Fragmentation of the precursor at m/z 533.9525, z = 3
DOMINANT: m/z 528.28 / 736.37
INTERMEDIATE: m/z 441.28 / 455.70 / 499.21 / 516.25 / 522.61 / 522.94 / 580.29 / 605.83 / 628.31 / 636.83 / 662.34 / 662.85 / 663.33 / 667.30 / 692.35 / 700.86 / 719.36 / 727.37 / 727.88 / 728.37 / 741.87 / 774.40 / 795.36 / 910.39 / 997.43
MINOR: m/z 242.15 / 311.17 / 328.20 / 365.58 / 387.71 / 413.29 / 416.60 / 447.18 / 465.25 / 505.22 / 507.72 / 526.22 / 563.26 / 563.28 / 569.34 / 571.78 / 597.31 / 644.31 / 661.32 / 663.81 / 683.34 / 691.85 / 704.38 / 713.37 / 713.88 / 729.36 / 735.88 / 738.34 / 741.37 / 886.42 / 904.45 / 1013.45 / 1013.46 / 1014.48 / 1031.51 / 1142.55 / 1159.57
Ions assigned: y4 505.22, y5 +R 661.32, y6 +I 774.40, y6++ 387.71, y8 +QE 1031.51, y8++ 516.25, y9 +Q 1159.57, y9++ 580.29, y10++ +I 636.83, y11++ +Q 700.86, y12++ +A 736.37, b3 +KAQ 328.20, b4 +I 441.28, b5 +Q 569.34, b10++ 605.83, b11++ +N 662.85, b12++ +E 727.37, y5-NH3 644.31, y7-NH3 886.42, y8-NH3 1014.48, y9-NH3 1142.55, y9-NH3++ 571.78, y10-NH3++ 628.31, y11-H2O++ 691.85, y11-NH3++ 692.35, y12-NH3++ 727.88, b3-NH3 311.17, b10-NH3++ 597.31, a4 413.29, parent-NH3+++ 528.28
Proposed sequence: KAQIQQEIRDNEK
P(correct): 0.99
Other contenders: none
PTMs: none; Formula: C66H114N22O24; Theoretical neutral mass: 1598.8376 Da; Bond coverage: 11 of 12

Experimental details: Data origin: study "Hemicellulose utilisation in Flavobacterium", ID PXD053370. The sample was obtained from Flavobacterium sp. F52. Sample details: material: whole cells; medium: minimal A medium with glucose. The peptides come from proteins digested with trypsin. Instrument of acquisition: Orbitrap Fusion.